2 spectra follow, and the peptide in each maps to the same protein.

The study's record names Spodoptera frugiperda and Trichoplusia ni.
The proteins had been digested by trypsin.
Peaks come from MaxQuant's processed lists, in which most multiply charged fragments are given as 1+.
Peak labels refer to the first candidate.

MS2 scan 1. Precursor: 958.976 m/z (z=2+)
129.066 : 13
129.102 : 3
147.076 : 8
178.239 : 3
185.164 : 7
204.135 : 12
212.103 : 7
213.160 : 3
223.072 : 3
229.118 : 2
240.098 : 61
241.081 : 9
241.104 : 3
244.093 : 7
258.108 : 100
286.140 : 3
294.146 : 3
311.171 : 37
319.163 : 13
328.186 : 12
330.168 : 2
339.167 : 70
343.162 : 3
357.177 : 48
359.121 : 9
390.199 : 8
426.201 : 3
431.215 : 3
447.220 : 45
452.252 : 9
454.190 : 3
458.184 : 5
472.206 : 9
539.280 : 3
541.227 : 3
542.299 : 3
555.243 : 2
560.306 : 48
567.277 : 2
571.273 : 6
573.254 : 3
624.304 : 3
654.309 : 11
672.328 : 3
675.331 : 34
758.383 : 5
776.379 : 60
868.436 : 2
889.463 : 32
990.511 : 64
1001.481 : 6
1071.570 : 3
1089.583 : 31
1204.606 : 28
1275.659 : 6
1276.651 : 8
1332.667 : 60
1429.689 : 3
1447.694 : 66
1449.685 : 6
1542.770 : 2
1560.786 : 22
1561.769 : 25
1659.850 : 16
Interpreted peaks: y2 +GK = 204.135, y3 +D = 319.163, y4 +A = 390.199, y5 +G = 447.220, y6 +L = 560.306, y7 +D = 675.331, y8 +T = 776.379, y9 +I = 889.463, y10 +T = 990.511, y11 +V = 1089.583, y12 +D = 1204.606, y13 +A = 1275.659, y14 +G = 1332.667, y15 +D = 1447.694, y16 +L = 1560.786, y17 +V = 1659.850, b2 +EQ = 258.108, b3 +V = 357.177, y1-H2O = 129.102, y6-H2O = 542.299, y11-H2O = 1071.570, y15-H2O = 1429.689, y16-H2O = 1542.770, b2-H2O = 240.098, b2-NH3 = 241.081, b3-H2O = 339.167, b4-H2O = 452.252, b5-H2O = 567.277, b6-H2O = 624.304, GA internal = 129.066, VL-CO internal = 185.164, VL internal = 213.160, LD internal = 229.118, DGA internal = 244.093, LDG internal = 286.140, VLD internal = 328.186, ITD internal = 330.168, GADV internal = 343.162, DGAD internal = 359.121, TITD internal = 431.215
Ranking:
* EQVLDGADVTITDLGADGK | 99%

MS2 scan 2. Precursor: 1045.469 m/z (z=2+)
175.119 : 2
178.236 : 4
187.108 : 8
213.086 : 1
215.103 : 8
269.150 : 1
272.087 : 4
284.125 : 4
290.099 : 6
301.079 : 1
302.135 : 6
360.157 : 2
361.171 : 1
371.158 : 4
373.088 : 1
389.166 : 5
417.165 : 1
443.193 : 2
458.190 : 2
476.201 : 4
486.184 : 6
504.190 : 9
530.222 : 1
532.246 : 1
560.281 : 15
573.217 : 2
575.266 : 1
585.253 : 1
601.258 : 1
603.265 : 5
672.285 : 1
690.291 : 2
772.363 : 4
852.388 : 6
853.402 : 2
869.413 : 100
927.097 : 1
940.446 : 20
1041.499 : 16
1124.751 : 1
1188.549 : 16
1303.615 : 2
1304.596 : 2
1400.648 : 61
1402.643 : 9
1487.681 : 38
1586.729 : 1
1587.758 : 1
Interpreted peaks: y1 +R = 175.119, y4 +EQQ = 560.281, y6 +PD = 772.363, y7 +P = 869.413, y8 +A = 940.446, y9 +T = 1041.499, y10 +F = 1188.549, y11 +D = 1303.615, y12 +P = 1400.648, y13 +S = 1487.681, y14 +V = 1586.729, b2 +DV = 215.103, b3 +S = 302.135, b4 +S = 389.166, b5 +D = 504.190, b6 +V = 603.265, b7 +S = 690.291, y7-NH3 = 852.388, b3-H2O = 284.125, b4-H2O = 371.158, b5-H2O = 486.184, b6-H2O = 585.253, b7-H2O = 672.285, a2 = 187.108, a4 = 361.171, a5 = 476.201, a6 = 575.266, PD internal = 213.086, SSD-H2O internal = 272.087, SSD internal = 290.099, PDF internal = 360.157
Ranking:
* DVSSDVSPDFTAPPDEQQR | 99%

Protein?
Protein transport protein sec16 (LOC113494061, A0A7E5VI51, Trichoplusia ni).